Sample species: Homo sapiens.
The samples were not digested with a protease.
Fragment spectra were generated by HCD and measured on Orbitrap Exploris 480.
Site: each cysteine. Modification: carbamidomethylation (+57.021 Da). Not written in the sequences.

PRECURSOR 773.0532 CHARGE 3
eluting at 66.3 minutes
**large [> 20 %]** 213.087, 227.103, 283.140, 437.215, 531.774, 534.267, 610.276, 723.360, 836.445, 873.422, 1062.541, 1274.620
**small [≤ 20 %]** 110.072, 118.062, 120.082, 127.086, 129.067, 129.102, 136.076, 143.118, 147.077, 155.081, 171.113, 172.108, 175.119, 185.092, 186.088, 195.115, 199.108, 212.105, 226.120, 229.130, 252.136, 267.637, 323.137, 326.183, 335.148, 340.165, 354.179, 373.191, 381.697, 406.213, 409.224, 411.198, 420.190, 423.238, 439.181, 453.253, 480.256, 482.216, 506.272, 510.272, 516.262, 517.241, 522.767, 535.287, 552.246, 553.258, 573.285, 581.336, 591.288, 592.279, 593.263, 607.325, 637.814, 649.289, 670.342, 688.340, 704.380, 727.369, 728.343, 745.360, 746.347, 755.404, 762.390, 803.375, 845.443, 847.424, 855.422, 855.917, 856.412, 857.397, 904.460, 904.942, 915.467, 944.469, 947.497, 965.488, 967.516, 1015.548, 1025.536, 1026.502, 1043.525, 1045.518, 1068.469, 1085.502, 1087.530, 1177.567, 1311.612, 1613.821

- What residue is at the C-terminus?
  Arginine [R].

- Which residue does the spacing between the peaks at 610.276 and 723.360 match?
  Observed 113.084, residue mass 113.084, matched to leucine or isoleucine (L/I).

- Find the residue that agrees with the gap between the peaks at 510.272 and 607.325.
  The interval measures 97.053 and matches proline (P), residue mass 97.053.

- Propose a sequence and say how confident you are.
  AVPGQGPPPGGQPDPELLQFCR (99%)

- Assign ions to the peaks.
  120.082 -> immonium F, 127.086 -> internal-PG-CO, 143.118 -> a2, 155.081 -> internal-PG, 171.113 -> b2, 175.119 -> y1, 185.092 -> internal-PD-CO, 186.088 -> internal-GQ, 195.115 -> internal-PP, 199.108 -> internal-PE-CO, 212.105 -> internal-PGG, 213.087 -> internal-PD, 226.120 -> internal-QP, 227.103 -> internal-PE, 252.136 -> internal-GPP, 283.140 -> internal-PGQ, 335.148 -> y2, 437.215 -> internal-PGQGP, 439.181 -> internal-PDPE, 482.216 -> y3, 510.272 -> b6, 522.767 -> y8-H2O^2, 531.774 -> y8^2, 534.267 -> internal-PGQGPP, 607.325 -> b7, 610.276 -> y4, 637.814 -> y10^2, 704.380 -> b8, 723.360 -> y5, 836.445 -> y6, 855.917 -> y15^2, 856.412 -> y15^2 13C, 915.467 -> b11, 965.488 -> y7, 1026.502 -> b12-NH3, 1043.525 -> b12, 1045.518 -> y8-NH3, 1062.541 -> y8, 1177.567 -> y9, 1274.620 -> y10